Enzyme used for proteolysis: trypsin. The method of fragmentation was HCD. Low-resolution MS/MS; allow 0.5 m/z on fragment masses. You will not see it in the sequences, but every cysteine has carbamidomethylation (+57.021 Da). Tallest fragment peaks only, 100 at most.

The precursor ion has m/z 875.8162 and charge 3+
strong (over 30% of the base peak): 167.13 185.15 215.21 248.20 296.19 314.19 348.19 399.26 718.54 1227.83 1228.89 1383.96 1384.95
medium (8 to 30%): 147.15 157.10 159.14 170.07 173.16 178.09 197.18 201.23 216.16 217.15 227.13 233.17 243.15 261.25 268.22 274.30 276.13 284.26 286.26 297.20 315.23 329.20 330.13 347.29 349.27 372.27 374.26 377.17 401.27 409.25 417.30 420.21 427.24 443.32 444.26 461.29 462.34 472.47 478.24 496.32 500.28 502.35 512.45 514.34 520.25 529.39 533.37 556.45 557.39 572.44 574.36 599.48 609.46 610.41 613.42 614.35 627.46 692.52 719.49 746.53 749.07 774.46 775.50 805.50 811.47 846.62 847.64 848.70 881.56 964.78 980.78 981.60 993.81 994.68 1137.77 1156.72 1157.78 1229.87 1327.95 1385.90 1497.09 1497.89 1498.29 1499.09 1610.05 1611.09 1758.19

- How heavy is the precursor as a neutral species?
  2624.427 Da; that is (m/z − 1.00728) times 3.

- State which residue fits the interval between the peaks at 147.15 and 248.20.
  The gap amounts to 101.05; the matching residue is threonine (T) at residue mass 101.05.

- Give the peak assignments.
  147.15 y1; 248.20 y2; 347.29 y3; 533.37 y4; 718.54 y6; 846.62 y7; 993.81 y8; 1156.72 y9; 1227.83 y10; 443.32 y11^3; 1383.96 y12; 692.52 y12^2; 1497.09 y13; 749.07 y13^2; 1610.05 y14; 805.50 y14^2; 243.15 b2; 427.24 b4; 556.45 b5; 409.25 b4-18; 215.21 a2; 159.14 Imm-W; 719.49 y6 M+1; 847.64 y7 M+1

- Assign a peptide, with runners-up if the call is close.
  ELPSEISIFLLGVAYFKGQWVTK, probability 99%